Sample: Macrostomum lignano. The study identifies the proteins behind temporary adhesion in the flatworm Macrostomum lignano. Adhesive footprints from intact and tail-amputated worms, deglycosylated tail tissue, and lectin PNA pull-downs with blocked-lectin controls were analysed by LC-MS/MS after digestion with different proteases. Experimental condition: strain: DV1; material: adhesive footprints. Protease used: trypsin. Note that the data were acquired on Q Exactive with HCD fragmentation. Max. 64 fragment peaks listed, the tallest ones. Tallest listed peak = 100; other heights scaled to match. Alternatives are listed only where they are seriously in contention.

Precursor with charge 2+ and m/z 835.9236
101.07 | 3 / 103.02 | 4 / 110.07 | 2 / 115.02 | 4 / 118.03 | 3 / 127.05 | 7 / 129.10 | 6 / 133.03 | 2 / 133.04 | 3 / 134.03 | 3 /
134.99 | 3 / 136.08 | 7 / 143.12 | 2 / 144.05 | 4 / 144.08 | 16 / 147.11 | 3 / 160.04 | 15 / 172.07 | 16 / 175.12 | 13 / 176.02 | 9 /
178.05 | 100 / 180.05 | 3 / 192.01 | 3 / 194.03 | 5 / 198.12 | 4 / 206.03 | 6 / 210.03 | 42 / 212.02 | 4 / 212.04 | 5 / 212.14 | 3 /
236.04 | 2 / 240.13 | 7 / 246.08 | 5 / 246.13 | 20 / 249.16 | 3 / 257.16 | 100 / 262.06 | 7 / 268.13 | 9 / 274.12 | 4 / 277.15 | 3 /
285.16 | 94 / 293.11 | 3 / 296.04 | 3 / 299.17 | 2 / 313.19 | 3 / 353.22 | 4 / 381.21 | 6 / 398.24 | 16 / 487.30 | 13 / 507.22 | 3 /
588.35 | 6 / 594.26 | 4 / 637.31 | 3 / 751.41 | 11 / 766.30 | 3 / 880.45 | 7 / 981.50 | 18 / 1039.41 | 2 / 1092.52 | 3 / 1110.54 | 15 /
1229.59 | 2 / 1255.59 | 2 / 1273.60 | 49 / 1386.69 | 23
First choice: (cam)-NLIYETEYTPSKR, probability 80%; or something else, probability 20%
Assignments:
mz,ion
175.12,y1
487.30,y4
588.35,y5
751.41,y6
880.45,y7
981.50,y8
1110.54,y9
1273.60,y10
637.31,y10^2+
1386.69,y11
172.07,b1
285.16,b2
398.24,b3
1092.52,y9-H2O
1255.59,y10-H2O
268.13,b2-NH3
381.21,b3-NH3
144.08,a1
257.16,a2
249.16,int. IY-CO
277.15,int. IY
293.11,int. YE
313.19,int. PSK
136.08,imm(Y)